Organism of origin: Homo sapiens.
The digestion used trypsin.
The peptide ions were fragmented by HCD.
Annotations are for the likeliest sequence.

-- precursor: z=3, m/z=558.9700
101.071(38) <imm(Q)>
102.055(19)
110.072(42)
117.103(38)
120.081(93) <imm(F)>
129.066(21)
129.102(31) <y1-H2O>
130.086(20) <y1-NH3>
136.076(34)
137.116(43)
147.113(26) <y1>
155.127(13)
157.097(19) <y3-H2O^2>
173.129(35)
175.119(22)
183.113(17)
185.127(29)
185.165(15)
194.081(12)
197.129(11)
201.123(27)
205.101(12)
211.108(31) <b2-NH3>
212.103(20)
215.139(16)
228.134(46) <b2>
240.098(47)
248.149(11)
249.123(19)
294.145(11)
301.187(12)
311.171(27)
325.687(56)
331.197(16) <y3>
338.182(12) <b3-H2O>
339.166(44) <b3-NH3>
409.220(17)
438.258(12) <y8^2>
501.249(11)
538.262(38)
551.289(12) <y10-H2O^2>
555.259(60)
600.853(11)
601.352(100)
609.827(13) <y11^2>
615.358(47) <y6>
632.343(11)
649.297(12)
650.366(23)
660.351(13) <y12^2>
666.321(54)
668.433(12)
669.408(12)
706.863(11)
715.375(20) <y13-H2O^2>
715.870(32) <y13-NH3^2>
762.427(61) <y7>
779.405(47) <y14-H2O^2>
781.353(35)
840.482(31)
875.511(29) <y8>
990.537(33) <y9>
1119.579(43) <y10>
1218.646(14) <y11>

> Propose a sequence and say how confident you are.
* VQQTVQ[+0.9840]DLFGRAPSK | 0.90

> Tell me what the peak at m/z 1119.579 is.
That's y10 at m/z 1119.579, in other words the last 10 residues (QDLFGRAPSK), charge 1+.